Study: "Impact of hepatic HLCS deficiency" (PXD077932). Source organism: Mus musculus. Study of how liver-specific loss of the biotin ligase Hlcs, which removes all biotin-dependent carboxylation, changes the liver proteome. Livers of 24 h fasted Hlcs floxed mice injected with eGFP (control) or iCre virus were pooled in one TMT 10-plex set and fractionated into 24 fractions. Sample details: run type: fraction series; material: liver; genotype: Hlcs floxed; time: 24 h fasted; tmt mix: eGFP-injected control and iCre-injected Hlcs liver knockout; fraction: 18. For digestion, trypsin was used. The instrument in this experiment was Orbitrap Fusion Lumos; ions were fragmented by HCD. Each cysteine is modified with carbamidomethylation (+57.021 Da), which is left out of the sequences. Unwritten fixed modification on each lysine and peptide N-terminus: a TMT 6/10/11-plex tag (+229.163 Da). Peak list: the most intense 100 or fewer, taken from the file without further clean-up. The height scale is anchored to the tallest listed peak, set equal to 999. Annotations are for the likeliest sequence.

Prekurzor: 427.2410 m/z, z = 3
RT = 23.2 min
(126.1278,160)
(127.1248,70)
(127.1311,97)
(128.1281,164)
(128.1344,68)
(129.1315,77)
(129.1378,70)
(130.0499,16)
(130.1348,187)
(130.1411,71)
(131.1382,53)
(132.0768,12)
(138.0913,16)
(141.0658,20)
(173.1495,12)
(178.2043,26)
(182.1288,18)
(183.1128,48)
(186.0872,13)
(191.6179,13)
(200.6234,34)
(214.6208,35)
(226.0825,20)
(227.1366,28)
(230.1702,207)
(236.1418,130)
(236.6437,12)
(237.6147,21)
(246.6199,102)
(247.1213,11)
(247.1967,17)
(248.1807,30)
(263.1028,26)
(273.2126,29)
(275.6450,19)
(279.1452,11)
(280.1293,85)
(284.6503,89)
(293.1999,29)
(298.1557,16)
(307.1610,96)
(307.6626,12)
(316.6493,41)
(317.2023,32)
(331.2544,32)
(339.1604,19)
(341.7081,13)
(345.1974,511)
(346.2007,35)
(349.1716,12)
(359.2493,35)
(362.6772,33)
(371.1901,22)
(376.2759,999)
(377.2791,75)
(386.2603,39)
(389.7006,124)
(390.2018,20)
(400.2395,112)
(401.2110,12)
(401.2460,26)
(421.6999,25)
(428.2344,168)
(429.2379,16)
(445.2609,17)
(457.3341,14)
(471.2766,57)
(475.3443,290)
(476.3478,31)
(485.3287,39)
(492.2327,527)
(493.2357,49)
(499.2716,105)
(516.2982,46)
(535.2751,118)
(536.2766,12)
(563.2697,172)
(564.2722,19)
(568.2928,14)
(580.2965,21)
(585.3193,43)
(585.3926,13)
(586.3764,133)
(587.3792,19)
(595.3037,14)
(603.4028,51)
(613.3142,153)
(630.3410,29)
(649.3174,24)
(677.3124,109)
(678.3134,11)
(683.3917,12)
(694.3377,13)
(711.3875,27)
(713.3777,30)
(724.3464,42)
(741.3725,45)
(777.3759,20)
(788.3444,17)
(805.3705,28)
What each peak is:
126.13 reporter ion
127.12 reporter ion
127.13 reporter ion
128.13 reporter ion
128.13 reporter ion
129.13 reporter ion
129.14 reporter ion
130.13 reporter ion
130.14 reporter ion
131.14 reporter ion
186.09 int. AN
230.17 tag ion
317.20 a_1
345.20 b_1
346.20 b_1 isotope
359.25 y_1-17
376.28 y_1
377.28 y_1 isotope
428.23 b_2-64
429.24 b_2-64 isotope
457.33 y_2-18
475.34 y_2
476.35 y_2 isotope
492.23 b_2
493.24 b_2 isotope
499.27 b_3-64
535.28 a_3
536.28 a_3 isotope
563.27 b_3
564.27 b_3 isotope
585.39 y_3-18
586.38 y_3-17
587.38 y_3-17 isotope
603.40 y_3
613.31 b_4-64
649.32 a_4
677.31 b_4
678.31 b_4 isotope
741.37 b_5-64
777.38 a_5
788.34 b_5-17
805.37 b_5
Suggested sequence: DM[Oxidation]ANQVK (prob. 99%)
Chemical formula: C48[13C]8H96N12[15N]2O17S
Explained intensity: 72%
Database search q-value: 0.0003
From protein: Parkinson disease protein 7 homolog (Park7, Q99LX0)
Location: 176-182
Measured neutral mass: 1278.701 Da
Order not fixed by the main ion series: none